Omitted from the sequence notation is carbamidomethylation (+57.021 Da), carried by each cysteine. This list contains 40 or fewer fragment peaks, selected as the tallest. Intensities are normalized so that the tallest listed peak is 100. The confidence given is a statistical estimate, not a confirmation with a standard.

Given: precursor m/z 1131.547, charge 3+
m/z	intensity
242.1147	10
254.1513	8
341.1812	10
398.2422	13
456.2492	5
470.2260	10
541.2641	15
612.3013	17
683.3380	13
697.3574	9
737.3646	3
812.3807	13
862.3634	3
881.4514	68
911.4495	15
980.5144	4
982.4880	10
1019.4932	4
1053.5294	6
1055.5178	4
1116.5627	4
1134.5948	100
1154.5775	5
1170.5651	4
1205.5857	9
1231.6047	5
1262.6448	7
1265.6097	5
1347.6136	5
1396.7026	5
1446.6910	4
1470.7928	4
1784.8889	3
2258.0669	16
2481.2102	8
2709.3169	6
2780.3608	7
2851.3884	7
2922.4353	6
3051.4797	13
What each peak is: no ion series assigned
Peptide call: no confident match
Neutral mass: 3391.619 Da

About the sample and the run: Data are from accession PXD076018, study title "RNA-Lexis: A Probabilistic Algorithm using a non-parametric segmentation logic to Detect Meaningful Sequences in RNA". Organism: Homo sapiens. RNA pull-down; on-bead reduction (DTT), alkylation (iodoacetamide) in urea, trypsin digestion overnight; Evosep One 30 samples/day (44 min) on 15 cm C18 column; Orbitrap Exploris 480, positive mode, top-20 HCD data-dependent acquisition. Digestion was done with trypsin. Tandem mass spectra were obtained on Orbitrap Exploris 480. Fragments with a clear isotope pattern were recalculated as singly charged ions.